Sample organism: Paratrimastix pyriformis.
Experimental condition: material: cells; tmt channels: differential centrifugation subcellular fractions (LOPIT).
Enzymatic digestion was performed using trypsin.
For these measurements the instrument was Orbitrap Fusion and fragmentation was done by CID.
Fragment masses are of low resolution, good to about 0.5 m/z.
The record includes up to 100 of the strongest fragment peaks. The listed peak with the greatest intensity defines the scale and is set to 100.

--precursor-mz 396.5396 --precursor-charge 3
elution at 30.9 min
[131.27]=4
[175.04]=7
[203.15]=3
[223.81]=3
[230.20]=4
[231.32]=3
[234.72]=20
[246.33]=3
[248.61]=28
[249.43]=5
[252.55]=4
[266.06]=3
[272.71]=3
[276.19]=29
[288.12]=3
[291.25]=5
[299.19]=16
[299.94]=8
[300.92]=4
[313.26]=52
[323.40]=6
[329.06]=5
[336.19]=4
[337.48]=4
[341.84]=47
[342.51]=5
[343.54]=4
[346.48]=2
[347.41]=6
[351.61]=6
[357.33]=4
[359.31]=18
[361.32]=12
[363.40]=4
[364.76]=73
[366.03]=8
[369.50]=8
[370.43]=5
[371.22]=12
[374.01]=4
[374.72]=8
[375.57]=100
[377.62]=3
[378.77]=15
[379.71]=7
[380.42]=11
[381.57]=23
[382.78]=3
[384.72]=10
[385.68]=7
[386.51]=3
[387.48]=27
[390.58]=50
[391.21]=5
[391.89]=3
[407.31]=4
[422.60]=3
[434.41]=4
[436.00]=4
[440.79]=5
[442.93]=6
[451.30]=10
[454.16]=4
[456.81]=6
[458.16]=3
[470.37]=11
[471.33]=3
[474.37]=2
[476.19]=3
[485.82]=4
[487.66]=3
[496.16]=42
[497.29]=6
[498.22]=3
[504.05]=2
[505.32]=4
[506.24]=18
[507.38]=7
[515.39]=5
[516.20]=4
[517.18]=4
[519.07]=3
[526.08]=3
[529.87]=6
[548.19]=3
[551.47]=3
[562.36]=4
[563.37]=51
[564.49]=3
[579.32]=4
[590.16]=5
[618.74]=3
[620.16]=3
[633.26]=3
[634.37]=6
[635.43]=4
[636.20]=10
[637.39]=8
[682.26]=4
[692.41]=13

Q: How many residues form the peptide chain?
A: A total of 8 residues.

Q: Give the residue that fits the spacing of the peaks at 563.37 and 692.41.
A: The gap comes to 129.04. The residue that fits is glutamate (E), residue mass 129.04.

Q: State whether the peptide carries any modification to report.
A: Yes. On the peptide: a TMT 6/10/11-plex tag on the N-terminus.

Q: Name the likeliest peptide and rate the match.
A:
1. (tmt)-EHEGMVTR, confident, 99%

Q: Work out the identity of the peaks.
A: [(248.61, "b2^2+"), (276.19, "y2"), (313.26, "b3^2+"), (341.84, "b4^2+"), (359.31, "b1"), (390.58, "prec-H2O^3+"), (506.24, "y4"), (563.37, "y5"), (564.49, "y5 M+1"), (692.41, "y6")]